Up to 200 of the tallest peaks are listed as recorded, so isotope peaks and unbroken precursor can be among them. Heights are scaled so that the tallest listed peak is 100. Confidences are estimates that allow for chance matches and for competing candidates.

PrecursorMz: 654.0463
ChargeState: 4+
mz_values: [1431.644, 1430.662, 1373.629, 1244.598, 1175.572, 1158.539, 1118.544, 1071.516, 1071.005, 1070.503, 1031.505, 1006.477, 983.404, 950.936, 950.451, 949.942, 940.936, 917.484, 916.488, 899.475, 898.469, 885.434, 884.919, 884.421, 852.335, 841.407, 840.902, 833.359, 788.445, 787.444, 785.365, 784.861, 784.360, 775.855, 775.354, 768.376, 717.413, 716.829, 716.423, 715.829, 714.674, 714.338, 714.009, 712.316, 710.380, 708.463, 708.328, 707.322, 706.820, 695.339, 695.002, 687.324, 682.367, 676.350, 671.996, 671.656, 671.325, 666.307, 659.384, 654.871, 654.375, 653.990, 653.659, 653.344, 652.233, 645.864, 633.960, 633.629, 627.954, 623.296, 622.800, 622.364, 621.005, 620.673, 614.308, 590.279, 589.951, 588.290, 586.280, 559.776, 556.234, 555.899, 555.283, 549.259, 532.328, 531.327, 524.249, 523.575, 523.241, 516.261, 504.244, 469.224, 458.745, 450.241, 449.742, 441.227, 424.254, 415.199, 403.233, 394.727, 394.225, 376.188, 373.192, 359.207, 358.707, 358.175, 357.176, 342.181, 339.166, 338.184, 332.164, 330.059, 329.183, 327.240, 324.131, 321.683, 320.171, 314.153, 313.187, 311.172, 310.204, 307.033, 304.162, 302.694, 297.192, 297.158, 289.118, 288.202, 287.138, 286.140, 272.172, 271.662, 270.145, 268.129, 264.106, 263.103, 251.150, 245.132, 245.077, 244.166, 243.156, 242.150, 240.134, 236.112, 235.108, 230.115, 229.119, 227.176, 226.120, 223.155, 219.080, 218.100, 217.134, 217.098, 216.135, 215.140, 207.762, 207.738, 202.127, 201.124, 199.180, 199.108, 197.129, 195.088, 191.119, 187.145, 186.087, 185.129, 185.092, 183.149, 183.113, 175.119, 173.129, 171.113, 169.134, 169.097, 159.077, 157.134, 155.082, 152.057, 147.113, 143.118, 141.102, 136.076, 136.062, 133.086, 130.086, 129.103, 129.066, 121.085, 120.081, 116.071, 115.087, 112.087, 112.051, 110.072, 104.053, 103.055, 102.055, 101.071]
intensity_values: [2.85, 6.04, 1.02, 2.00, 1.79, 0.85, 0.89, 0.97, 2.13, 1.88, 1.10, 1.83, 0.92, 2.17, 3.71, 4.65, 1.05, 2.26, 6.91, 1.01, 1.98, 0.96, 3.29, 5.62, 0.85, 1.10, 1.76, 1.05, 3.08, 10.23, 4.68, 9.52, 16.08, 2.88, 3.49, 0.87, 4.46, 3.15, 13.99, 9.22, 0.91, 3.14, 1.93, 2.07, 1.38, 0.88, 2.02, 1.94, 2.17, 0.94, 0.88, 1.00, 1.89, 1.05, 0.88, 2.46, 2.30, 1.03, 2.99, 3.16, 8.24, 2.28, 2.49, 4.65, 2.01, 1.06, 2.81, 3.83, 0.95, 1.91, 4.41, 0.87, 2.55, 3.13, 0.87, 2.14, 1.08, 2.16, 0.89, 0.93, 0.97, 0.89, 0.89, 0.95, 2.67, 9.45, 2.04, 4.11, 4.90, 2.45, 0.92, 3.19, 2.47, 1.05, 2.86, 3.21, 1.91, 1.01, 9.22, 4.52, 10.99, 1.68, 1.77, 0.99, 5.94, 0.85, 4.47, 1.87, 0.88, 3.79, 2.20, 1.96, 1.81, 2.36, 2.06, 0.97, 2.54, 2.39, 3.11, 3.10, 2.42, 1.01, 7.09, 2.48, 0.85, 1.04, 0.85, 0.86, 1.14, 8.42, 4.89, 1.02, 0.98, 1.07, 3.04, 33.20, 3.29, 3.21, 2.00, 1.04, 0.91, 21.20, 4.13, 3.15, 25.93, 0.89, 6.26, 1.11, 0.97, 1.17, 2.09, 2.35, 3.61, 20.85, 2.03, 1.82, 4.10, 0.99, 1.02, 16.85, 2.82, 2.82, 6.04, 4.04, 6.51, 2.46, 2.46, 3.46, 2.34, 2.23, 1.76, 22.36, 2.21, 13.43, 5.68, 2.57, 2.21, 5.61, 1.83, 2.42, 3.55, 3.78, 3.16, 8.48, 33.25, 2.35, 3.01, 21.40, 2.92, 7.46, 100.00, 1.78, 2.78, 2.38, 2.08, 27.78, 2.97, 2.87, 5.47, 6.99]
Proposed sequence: FDLGALMSLHGES[+79.9663]GSDEAGQKVER (85%); else FDLGALMSLHGESGS[+79.9663]DEAGQKVER (10%)
Modifications: phosphorylation on S13
Calculated mass: 2612.1578 Da
Matched intensity: 61%
Cleavages seen: 15 of 23
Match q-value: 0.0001
Taxon: Neurospora crassa
Fragment assignments (top candidate):
101.071: imm Q
102.055: imm E
104.053: imm M
110.072: imm H
112.087: imm R-17
120.081: imm F
121.085: imm F M+1
129.066: internal GA
143.118: internal LG-28
157.134: internal AL-28
171.113: internal LG
173.129: internal SL-28
175.119: y1
183.113: internal SL-18
185.129: internal AL
186.087: internal GQ
195.088: internal HG
201.124: internal SL
202.127: internal SL M+1
219.080: internal MS
223.155: internal LH-28
229.119: internal DL
235.108: a2
236.112: a2 M+1
242.150: internal LGA
243.156: internal LGA M+1
245.077: internal DE
245.132: internal LM
251.150: internal LH
263.103: b2
264.106: b2 M+1
286.140: internal DLG
287.138: y2-17
304.162: y2
314.153: internal LMS-18
320.171: internal SLH-18
321.683: y5-17^2
324.131: internal HGE
332.164: internal LMS
338.184: internal SLH
357.176: internal DLGA
358.175: b3-18
358.707: y6^2
359.207: y6^2 M+1
373.192: internal GALM
376.188: b3
394.225: y7^2
394.727: y7^2 M+1
403.233: y3
415.199: b4-18
449.742: y8-18^2
450.241: y8-18^2 M+1
458.745: y8^2
469.224: internal MSLH
504.244: b5
516.261: y9^2
531.327: y4
532.328: y4 M+1
555.899: y15^3
556.234: y15^3 M+1
559.776: y10^2
588.290: y11^2
622.800: y12-98^2
623.296: y12-98^2 M+1
659.384: y5
687.324: y13-98^2
715.829: y14-98^2
784.360: y22^3
787.444: y7
788.445: y7 M+1
840.902: y16-98^2
841.407: y16-98^2 M+1
884.421: y17-98^2
884.919: y17-98^2 M+1
898.469: y8-18
899.475: y8-18 M+1
916.488: y8
917.484: y8 M+1
949.942: y18-98^2
950.451: y18-98^2 M+1
1006.477: y19-98^2
1031.505: y9
1070.503: y21-98^2
1071.005: y21-98^2 M+1
1071.516: y21-98^2 M+2
1118.544: y10
1158.539: y11-17
1175.572: y11
1244.598: y12-98
1373.629: y13-98
1430.662: y14-98

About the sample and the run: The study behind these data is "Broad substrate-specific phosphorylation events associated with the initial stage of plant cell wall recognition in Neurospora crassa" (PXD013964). Species of origin: Neurospora crassa. The proteins underwent trypsin digestion. MS used: Q Exactive.